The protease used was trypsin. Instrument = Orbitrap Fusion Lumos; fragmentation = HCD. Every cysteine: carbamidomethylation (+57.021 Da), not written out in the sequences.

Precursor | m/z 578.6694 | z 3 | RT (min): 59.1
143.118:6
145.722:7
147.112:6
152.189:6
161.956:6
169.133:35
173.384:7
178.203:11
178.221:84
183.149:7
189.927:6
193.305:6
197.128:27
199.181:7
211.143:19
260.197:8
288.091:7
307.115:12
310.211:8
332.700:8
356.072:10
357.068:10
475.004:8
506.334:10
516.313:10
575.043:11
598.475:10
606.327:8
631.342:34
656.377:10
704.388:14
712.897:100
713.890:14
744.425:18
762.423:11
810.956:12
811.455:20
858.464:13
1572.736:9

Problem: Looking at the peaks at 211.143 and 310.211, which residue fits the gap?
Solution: gap=99.068; residue=valine (V); residue mass=99.068

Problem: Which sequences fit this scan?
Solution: IPVPVQK(gg)NIDQQIK [0.99]

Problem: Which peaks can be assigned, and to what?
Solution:
mz,ion
147.11,y1
169.13,internal PV-CO
183.15,a2
197.13,internal PV
211.14,b2
260.20,y2
310.21,b3
506.33,b5
516.31,y4
606.33,y9-NH3++
631.34,y5
704.39,y11-NH3++
712.90,y11++
744.43,y6
762.42,y12++
810.96,y13++
811.46,y13++ 13C
858.46,y7

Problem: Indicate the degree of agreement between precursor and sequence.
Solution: The computed m/z is 578.6685; the error is therefore +1.6 ppm.